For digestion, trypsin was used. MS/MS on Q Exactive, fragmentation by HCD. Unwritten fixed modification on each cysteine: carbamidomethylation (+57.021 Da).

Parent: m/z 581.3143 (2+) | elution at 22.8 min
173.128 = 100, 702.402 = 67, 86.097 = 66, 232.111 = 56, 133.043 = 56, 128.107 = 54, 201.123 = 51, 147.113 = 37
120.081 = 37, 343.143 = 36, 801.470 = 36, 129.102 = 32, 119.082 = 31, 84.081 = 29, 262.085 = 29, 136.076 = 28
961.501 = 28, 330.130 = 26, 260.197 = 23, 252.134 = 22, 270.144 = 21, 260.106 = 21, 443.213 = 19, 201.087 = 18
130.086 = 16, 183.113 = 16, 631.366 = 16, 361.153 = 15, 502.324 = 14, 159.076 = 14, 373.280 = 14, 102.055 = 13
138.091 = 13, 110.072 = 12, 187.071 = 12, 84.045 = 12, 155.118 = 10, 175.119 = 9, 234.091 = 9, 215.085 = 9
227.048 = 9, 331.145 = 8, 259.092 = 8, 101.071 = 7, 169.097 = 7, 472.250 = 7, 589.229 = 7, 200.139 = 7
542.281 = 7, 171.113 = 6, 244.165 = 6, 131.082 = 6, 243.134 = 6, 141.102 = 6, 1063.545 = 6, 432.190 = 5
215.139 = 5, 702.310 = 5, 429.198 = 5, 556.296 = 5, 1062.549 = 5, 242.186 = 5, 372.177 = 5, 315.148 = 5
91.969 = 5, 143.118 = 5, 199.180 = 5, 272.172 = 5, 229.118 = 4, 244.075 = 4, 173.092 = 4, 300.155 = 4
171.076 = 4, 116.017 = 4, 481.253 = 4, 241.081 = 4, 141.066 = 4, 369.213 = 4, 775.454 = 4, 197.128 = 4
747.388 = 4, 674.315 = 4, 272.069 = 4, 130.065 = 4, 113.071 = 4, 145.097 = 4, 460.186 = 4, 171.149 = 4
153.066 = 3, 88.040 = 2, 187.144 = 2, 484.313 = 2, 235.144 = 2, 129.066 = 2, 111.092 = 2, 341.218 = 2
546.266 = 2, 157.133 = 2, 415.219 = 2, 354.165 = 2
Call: VTCVAEELLK
Conf.: 99%
PTMs: only the fixed ones | Monoisotopic mass: 1160.6111 Da | Matched intensity: 56% | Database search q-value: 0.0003 | Observed mass: 1160.614 Da | Order not fixed by the main ion series: none
Peaks accounted for:
imm. E-H2O	84.045
imm. K-NH3	84.081
imm. L/I	86.097
imm. E	102.055
y1-H2O+	129.102
y1-NH3+	130.086
imm. C(cam)	133.043
y1+	147.113
a2+	173.128
b2-H2O+	183.113
b2+	201.123
y2-H2O+	242.186
y2+	260.197
int. VAE	300.155
int. AEE	330.130
int. CVA	331.145
b3-H2O+	343.143
int. EEL-H2O	354.165
b3+	361.153
int. EEL	372.177
y3+	373.280
int. VAEE	429.198
int. TCVA	432.190
int. AEEL	443.213
int. CVAE	460.186
y8-H2O++	472.250
y8++	481.253
y4-H2O+	484.313
y4+	502.324
y5+	631.366
y6+	702.402
y7+	801.470
y8+	961.501
y9+	1062.549
y9+ iso1	1063.545